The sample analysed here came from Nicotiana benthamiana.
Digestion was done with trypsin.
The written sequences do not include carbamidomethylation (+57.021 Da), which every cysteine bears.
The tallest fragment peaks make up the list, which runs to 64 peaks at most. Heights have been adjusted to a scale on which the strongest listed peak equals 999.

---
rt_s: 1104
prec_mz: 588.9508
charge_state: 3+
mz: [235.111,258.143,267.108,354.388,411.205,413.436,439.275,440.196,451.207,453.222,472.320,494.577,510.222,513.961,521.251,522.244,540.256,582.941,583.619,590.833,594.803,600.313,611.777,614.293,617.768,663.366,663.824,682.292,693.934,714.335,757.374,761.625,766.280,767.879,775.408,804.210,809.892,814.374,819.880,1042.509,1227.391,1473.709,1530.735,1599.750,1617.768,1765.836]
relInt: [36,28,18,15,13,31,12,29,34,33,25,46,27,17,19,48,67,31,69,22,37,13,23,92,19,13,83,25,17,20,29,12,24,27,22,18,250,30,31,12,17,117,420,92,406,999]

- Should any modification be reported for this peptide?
  No modification to report.

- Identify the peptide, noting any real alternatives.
  FSGFVWHENEEKQK (99%)

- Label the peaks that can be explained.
  m/z 1530.74: y12
m/z 1617.77: y13
m/z 1473.71: y11
m/z 1599.75: y13-H2O
m/z 614.29: y9++
m/z 663.82: y10++
m/z 235.11: b2
m/z 582.94: precursor-H2O+++
m/z 757.37: y6-H2O
m/z 258.14: y2-NH3
m/z 775.41: y6
m/z 521.25: y8++

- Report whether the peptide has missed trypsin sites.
  1: after K12.

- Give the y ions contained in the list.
  y6, y8, y9, y10, y11, y12 and y13.